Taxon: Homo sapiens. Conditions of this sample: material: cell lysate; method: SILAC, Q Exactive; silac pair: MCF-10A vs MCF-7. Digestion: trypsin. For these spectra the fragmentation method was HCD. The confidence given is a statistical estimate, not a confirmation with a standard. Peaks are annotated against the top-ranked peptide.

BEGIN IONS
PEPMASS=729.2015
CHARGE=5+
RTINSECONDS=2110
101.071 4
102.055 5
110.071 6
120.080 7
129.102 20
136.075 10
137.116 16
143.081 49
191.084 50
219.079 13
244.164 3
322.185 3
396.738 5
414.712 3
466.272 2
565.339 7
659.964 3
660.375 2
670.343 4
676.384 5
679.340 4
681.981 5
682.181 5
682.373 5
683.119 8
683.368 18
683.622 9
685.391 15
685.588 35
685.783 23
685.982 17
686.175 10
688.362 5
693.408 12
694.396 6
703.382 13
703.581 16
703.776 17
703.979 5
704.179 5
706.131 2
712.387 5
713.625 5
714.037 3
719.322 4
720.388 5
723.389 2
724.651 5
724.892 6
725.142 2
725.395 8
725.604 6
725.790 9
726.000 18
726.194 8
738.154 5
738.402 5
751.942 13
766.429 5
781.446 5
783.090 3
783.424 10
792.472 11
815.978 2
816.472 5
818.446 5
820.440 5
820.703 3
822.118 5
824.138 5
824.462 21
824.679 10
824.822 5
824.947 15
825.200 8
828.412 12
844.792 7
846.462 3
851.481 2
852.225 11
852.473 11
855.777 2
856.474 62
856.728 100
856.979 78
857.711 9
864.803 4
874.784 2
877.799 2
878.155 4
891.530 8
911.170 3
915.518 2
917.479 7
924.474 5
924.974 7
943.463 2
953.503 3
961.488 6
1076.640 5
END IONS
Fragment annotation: 466.272 (y3 +YRK), 565.339 (y4 +V), 693.408 (y5 +Q), 792.472 (y6 +V), 396.738 (y6++), 891.530 (y7 +V), 1076.640 (y9 +GK), 751.942 (y13++), 815.978 (y14++ +K), 781.446 (y20+++), 824.138 (y21+++ +Q), 219.079 (b2 +SM), 943.463 (b8), 924.474 (b16++), 855.777 (b22+++), 874.784 (b23+++ +G), 917.479 (b24+++ +K), 129.102 (y1-H2O), 676.384 (y5-NH3), 818.446 (b14-H2O++), 191.084 (a2), 725.395 (precursor-H2O^5), 725.604 (precursor-NH3^5), 101.071 (imm(Q)), 102.055 (imm(E)), 110.071 (imm(H)), 136.075 (imm(Y)), 924.974 (b16++ M+1)
Ranking:
1) SMPIRKDDEVQVVRGHYKGQQIGKVVQVYRK picked at isotope +1 (confidence 0.90)
Matched intensity: 22%